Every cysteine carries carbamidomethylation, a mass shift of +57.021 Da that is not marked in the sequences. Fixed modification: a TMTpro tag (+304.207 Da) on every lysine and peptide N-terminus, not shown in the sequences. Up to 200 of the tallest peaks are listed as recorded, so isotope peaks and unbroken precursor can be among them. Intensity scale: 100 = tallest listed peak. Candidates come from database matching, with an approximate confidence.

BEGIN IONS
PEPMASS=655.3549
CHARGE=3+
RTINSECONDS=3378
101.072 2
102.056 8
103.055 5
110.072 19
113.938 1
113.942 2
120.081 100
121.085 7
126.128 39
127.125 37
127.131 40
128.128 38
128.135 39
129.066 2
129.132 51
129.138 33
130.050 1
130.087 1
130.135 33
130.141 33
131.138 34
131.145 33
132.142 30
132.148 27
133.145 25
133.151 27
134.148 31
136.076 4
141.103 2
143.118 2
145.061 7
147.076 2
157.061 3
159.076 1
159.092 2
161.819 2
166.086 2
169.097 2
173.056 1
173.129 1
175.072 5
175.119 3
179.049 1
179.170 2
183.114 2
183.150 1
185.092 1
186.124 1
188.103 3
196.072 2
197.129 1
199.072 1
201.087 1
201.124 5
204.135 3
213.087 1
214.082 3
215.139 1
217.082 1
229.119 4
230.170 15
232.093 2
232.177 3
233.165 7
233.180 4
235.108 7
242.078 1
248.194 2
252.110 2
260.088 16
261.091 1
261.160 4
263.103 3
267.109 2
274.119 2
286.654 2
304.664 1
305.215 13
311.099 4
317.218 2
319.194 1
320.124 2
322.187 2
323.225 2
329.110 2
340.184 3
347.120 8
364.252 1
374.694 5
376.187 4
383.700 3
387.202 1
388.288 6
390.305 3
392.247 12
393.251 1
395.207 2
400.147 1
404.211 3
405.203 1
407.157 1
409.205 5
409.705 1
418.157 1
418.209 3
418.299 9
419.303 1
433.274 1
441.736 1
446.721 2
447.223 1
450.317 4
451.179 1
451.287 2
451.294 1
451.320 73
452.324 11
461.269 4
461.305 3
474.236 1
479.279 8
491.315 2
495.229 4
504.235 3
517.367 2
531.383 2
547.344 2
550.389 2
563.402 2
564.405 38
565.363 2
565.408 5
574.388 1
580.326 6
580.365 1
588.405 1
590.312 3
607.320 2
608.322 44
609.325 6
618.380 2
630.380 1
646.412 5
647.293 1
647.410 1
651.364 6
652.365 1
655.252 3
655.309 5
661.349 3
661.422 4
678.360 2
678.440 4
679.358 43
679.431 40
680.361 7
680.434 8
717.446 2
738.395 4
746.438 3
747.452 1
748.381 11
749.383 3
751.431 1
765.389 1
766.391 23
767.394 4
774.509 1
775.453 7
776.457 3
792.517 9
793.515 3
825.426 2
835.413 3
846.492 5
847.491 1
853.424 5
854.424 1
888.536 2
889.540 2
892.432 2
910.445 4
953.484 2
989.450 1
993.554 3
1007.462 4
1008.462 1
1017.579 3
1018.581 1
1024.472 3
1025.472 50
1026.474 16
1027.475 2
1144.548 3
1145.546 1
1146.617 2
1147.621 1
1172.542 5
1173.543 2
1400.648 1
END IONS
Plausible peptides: {"SSEASSGDFLDLK": 0.99}
PTMs: only the fixed ones
Precursor mass error: +1.7 ppm
Intensity explained: 82%
Bond coverage: 12 of 12
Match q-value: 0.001
Protein: Jupiter microtubule associated homolog 1 (JPT1, Q9UK76)
Location: 87-99
Measured neutral mass: 1963.043 Da
Specificity: one end was not made by the enzyme
Order not shown by the fragments: none
Matched peaks:
- 102.06: Imm-E
- 120.08: Imm-F
- 121.09: Imm-F isotope
- 126.13: reporter ion
- 127.13: reporter ion
- 127.13: reporter ion
- 128.13: reporter ion
- 128.14: reporter ion
- 129.13: reporter ion
- 129.14: reporter ion
- 130.14: reporter ion
- 130.14: reporter ion
- 131.14: reporter ion
- 131.15: reporter ion
- 132.14: reporter ion
- 132.15: reporter ion
- 133.15: reporter ion
- 133.15: reporter ion
- 134.15: reporter ion
- 145.06: int(SG)
- 147.08: int(SS-CO)
- 157.06: int(SS-H2O)
- 159.08: int(AS)
- 173.06: int(GD)
- 175.07: int(SS)
- 199.07: int(SE-H2O)
- 201.09: int(EA)
- 201.12: int(LD-CO)
- 214.08: int(SSG-H2O)
- 217.08: int(SE)
- 229.12: int(LD)
- 232.09: int(SSG)
- 233.17: int(FL-CO)
- 235.11: int(DF-CO)
- 242.08: int(SGD-H2O)
- 260.09: int(SGD)
- 261.09: int(SGD) isotope
- 261.16: int(FL)
- 263.10: int(DF)
- 305.22: cleaved tag
- 320.12: int(GDF)
- 347.12: int(SSGD)
- 364.25: a1
- 376.19: int(DFL)
- 392.25: b1
- 393.25: b1 isotope
- 407.16: int(SGDF)
- 451.29: a2
- 451.32: y1
- 452.32: y1 isotope
- 461.27: b2-H2O
- 479.28: b2
- 564.41: y2
- 565.41: y2 isotope
- 580.33: a3
- 590.31: b3-H2O
- 608.32: b3
- 609.33: b3 isotope
- 651.36: a4
- 652.37: a4 isotope
- 661.35: b4-H2O
- 661.42: y3-H2O
- 679.36: b4
- 679.43: y3
- 680.36: b4 isotope
- 680.43: y3 isotope
- 738.40: a5
- 748.38: b5-H2O
- 749.38: b5-H2O isotope
- 766.39: b5
- 767.39: b5 isotope
- 774.51: y4-H2O
- 792.52: y4
- 793.52: y4 isotope
- 825.43: a6
- 835.41: b6-H2O
- 853.42: b6
- 854.42: b6 isotope
- 892.43: b7-H2O
- 910.45: b7
- 1007.46: b8-H2O
- 1008.46: b8-H2O isotope
- 1025.47: b8
- 1026.47: b8 isotope
- 1027.48: b8 2nd isotope
- 1144.55: a9
- 1145.55: a9 isotope
- 1172.54: b9
- 1173.54: b9 isotope
- 1400.65: b11

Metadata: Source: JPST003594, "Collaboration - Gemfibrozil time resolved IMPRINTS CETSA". Sampled organism(s): Homo sapiens. Sample conditions: strain: PC3; fraction: 7. The digestion used trypsin. MS/MS on Q Exactive, fragmentation by HCD.